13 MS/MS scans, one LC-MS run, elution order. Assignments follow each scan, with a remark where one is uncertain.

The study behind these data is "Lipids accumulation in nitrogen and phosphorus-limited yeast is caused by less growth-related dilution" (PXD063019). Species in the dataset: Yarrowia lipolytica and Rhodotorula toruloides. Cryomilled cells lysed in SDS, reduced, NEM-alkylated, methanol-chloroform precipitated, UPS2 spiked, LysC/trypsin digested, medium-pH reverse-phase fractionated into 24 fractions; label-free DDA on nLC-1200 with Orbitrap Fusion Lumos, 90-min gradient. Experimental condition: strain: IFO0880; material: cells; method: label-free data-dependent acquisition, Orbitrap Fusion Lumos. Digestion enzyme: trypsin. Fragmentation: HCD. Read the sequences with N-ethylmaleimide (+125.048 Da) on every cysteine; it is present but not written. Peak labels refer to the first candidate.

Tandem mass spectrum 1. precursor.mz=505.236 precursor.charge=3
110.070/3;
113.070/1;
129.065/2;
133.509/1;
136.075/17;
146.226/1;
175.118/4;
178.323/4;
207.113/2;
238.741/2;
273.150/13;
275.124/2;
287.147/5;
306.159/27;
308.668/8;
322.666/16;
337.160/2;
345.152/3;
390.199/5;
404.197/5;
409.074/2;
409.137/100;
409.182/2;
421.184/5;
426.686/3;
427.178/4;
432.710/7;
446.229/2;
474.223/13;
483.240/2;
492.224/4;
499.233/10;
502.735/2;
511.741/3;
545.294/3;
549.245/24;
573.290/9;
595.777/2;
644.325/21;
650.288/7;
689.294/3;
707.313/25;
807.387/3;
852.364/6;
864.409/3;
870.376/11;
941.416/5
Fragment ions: none
Peptide: no confident match

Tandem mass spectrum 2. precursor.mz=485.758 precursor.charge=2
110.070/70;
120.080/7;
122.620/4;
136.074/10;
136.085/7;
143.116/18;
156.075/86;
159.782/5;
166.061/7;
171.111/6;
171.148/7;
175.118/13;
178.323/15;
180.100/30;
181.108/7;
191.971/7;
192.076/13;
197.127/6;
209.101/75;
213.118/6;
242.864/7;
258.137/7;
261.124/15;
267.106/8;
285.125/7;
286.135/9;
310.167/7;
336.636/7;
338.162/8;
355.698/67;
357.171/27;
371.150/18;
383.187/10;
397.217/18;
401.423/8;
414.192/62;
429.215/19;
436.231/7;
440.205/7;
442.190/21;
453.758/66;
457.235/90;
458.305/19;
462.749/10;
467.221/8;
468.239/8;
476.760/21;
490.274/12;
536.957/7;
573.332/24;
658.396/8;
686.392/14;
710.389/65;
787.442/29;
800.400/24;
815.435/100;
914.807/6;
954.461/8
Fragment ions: none
Peptide: no reliable match

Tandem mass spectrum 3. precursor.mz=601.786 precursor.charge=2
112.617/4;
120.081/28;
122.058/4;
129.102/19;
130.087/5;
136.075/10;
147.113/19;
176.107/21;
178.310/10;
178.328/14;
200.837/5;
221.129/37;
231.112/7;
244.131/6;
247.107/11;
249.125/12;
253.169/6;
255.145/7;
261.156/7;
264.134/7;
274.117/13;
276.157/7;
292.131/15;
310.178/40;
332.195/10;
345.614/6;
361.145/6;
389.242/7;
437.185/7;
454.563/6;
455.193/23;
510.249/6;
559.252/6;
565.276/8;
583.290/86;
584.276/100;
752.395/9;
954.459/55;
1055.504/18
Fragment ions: 120.081 -> imm F, 129.102 -> y_1-H2O, 130.087 -> y_1-NH3, 136.075 -> imm Y, 147.113 -> y_1, 221.129 -> a_2, 231.112 -> b_2-H2O, 244.131 -> y_2-NH3, 249.125 -> b_2, 261.156 -> y_2, 332.195 -> y_3, 752.395 -> y_7, 954.459 -> y_9, 1055.504 -> y_10
Peptide: FTSDGTYVANK 0.98

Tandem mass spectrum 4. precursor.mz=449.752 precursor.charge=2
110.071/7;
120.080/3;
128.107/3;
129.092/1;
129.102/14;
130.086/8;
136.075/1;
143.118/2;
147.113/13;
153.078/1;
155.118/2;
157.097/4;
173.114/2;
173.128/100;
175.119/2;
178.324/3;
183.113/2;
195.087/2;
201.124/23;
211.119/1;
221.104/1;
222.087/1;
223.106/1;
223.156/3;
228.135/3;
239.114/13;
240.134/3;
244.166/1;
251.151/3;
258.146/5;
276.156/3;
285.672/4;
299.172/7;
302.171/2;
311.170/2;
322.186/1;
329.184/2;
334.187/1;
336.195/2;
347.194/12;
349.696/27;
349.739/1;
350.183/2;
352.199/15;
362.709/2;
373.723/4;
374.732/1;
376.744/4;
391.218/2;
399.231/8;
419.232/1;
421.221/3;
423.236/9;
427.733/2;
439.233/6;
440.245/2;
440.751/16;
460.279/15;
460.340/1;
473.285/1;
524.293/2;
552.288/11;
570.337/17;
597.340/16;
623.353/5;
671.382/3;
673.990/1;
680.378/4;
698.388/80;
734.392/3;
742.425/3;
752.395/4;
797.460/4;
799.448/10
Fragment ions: none
Peptide: no confident match
Some peaks fit a peptide that may have been co-isolated: VGATPQLGR/2 at m/z 449.76, with 157.097 -> b_2, 175.119 -> y_1, 228.135 -> b_3, 329.184 -> b_4, 473.285 -> y_4, 570.337 -> y_5, 671.382 -> y_6, 742.425 -> y_7

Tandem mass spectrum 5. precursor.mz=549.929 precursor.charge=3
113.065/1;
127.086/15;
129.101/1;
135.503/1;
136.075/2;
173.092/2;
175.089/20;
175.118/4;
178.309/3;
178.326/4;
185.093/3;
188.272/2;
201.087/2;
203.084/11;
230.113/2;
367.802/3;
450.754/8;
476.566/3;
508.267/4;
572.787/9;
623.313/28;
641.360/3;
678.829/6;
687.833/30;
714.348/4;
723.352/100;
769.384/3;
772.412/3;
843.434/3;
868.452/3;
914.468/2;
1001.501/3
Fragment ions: 173.092 -> int. AE-CO, 175.089 -> a_2, 175.118 -> y_1, 201.087 -> int. AE, 203.084 -> b_2, 450.754 -> y_9++, 508.267 -> y_10++, 572.787 -> y_11++, 623.313 -> y_12++, 678.829 -> y_13-H2O++, 687.833 -> y_13++, 714.348 -> y_14-H2O++, 723.352 -> y_14++
Peptide: AMAETEDAEGVAAARR 0.90

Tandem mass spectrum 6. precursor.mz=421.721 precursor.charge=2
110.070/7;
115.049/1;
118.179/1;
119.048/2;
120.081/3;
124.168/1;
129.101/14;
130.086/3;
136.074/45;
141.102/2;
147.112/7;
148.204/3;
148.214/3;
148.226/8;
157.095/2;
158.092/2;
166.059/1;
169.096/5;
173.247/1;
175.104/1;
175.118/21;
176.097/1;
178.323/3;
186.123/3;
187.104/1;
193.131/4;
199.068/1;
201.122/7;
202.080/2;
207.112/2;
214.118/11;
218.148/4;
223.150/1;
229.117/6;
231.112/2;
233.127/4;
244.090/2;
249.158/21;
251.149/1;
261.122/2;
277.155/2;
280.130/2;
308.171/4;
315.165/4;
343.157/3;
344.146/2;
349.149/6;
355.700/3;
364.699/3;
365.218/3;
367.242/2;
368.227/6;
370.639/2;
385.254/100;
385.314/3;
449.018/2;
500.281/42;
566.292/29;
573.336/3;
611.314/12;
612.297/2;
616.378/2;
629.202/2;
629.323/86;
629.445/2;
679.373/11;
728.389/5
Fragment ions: 115.049 -> b_2, 129.101 -> int. GV-CO, 157.095 -> int. GV, 158.092 -> y_1-NH3, 175.118 -> y_1, 186.123 -> a_3, 201.122 -> int. VE-CO, 214.118 -> b_3, 229.117 -> int. VE, 315.165 -> y_5++, 343.157 -> b_4, 344.146 -> int. VED, 364.699 -> y_6++, 367.242 -> y_3-H2O, 368.227 -> y_3-NH3, 385.254 -> y_3, 500.281 -> y_4, 611.314 -> y_5-H2O, 612.297 -> y_5-NH3, 629.323 -> y_5, 728.389 -> y_6
Peptide: GGVEDPLR 0.90

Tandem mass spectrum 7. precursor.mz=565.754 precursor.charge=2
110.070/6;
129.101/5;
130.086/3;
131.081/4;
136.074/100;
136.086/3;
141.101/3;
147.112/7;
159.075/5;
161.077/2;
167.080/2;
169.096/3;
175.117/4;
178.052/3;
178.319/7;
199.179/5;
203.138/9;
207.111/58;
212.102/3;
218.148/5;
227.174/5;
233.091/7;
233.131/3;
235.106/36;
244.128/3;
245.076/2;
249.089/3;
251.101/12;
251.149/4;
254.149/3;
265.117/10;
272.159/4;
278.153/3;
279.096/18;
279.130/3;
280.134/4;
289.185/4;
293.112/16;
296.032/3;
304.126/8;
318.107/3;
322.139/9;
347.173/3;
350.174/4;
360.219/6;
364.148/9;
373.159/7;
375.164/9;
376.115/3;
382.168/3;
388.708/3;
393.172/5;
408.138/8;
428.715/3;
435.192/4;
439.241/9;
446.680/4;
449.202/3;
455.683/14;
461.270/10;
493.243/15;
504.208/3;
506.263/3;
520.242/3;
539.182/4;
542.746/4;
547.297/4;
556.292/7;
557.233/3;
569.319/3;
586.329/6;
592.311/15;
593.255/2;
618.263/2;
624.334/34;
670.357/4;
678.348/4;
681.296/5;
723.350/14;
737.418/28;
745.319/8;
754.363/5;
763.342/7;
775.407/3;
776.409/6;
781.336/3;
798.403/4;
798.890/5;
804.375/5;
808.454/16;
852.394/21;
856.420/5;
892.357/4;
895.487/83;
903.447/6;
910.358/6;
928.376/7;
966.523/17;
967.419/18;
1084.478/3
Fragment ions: 136.074 -> imm Y, 203.138 -> y_2, 265.117 -> a_2, 293.112 -> b_2, 350.174 -> y_3, 364.148 -> b_3, 435.192 -> b_4, 504.208 -> b_5-H2O, 520.242 -> y_5-H2O, 593.255 -> b_6, 781.336 -> b_8, 910.358 -> b_9-H2O, 928.376 -> b_9
Peptide: YEAASASTM[Oxidation]IA 0.80
Likely co-fragmented peptide: YDEMVSQMK/2 at m/z 565.75, with 147.112 -> y_1, 278.153 -> y_2, 279.096 -> b_2, 408.138 -> b_3, 493.243 -> y_4, 539.182 -> b_4, 592.311 -> y_5, 723.350 -> y_6, 852.394 -> y_7, 967.419 -> y_8

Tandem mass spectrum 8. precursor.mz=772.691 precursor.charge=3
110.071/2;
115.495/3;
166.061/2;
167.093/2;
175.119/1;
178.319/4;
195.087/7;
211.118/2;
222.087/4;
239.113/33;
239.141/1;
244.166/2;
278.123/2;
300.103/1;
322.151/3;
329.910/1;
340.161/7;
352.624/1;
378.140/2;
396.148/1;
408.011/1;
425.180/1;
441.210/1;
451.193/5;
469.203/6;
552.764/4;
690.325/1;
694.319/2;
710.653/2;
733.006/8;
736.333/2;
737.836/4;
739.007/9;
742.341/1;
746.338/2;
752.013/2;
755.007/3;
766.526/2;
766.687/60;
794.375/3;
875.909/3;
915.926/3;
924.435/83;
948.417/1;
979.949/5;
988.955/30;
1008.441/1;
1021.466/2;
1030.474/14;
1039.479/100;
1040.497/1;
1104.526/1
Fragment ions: none
Peptide: none found

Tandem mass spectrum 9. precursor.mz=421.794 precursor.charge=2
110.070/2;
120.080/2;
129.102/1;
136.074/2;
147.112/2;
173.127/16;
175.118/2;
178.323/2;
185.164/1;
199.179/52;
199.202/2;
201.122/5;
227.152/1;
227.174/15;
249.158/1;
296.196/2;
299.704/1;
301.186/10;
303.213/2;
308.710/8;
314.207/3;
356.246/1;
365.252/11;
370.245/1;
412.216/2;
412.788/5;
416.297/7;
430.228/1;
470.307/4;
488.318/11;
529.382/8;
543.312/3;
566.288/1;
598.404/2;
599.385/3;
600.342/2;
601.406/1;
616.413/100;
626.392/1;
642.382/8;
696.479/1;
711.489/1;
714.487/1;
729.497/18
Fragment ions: 129.102 -> y_1-H2O, 147.112 -> y_1, 173.127 -> int. LS-CO, 199.179 -> a_2, 201.122 -> int. LS, 227.174 -> b_2, 296.196 -> b_3-H2O, 299.704 -> y_5-H2O++, 303.213 -> y_2, 308.710 -> y_5++, 314.207 -> b_3, 356.246 -> y_6-H2O++, 365.252 -> y_6++, 412.788 -> prec-H2O++, 416.297 -> y_3, 470.307 -> int. SIIR, 529.382 -> y_4, 598.404 -> y_5-H2O, 599.385 -> y_5-NH3, 616.413 -> y_5, 696.479 -> b_6, 711.489 -> y_6-H2O, 729.497 -> y_6
Peptide: LLSIIRK 0.90 or LISLLRK 0.05

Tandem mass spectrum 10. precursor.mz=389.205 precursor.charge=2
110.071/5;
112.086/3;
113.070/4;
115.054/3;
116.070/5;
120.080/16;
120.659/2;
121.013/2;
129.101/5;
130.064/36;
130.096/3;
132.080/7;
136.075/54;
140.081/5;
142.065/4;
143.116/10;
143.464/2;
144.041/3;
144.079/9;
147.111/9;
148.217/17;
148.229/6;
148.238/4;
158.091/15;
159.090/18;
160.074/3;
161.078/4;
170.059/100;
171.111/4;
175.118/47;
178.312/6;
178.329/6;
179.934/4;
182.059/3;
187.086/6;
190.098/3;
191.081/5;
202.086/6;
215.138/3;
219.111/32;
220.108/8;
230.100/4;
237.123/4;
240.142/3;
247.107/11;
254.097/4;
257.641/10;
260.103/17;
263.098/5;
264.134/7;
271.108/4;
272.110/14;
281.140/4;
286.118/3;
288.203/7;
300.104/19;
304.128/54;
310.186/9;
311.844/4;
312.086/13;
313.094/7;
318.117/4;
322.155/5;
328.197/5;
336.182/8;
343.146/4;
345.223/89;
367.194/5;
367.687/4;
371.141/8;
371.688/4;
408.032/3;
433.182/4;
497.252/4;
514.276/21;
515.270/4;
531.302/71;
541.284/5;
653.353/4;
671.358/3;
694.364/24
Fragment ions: none
Peptide: unknown

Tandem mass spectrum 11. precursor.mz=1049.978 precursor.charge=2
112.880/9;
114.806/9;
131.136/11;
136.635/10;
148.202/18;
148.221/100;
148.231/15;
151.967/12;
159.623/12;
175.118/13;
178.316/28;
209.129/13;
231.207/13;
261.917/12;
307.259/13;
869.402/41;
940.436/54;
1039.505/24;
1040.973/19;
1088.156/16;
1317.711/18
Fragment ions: 175.118 -> y_1, 869.402 -> y_8, 940.436 -> y_9, 1039.505 -> y_10, 1040.973 -> prec-H2O++
Peptide: [Acetyl]-MFAGNSGGGPAAVAGPSHGQMR 0.60

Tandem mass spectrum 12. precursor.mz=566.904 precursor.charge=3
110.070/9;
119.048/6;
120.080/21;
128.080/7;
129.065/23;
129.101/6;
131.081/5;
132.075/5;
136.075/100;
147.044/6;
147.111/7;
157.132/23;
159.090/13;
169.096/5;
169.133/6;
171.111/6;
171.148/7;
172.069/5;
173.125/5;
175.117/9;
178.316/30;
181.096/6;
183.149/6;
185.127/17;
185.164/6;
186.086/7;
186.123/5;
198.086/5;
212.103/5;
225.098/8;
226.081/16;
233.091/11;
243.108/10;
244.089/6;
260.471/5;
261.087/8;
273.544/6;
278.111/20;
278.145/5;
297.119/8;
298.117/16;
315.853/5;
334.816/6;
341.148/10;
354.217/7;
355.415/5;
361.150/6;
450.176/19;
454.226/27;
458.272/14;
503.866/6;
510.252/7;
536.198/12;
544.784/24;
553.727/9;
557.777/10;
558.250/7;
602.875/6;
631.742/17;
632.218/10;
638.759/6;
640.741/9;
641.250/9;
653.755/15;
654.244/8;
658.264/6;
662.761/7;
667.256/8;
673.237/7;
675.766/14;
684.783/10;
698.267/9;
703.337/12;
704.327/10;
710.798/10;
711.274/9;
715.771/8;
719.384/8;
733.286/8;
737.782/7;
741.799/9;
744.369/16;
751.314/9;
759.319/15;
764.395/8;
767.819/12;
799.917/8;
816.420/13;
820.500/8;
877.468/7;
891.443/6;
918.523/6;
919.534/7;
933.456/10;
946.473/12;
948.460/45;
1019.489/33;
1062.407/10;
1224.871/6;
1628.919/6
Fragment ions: none
Peptide: no confident match

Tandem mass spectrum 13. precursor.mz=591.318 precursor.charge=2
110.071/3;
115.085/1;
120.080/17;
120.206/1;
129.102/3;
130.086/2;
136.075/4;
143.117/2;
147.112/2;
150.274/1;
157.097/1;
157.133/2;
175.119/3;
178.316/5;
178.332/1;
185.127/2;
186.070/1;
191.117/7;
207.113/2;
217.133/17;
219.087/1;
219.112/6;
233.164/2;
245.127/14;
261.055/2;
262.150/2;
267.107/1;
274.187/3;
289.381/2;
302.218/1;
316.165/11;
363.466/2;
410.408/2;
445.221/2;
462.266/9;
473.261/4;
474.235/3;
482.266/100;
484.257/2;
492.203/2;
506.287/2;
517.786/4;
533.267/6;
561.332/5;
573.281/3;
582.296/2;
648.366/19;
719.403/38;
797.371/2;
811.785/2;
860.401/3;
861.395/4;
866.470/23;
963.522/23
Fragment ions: none
Peptide: none found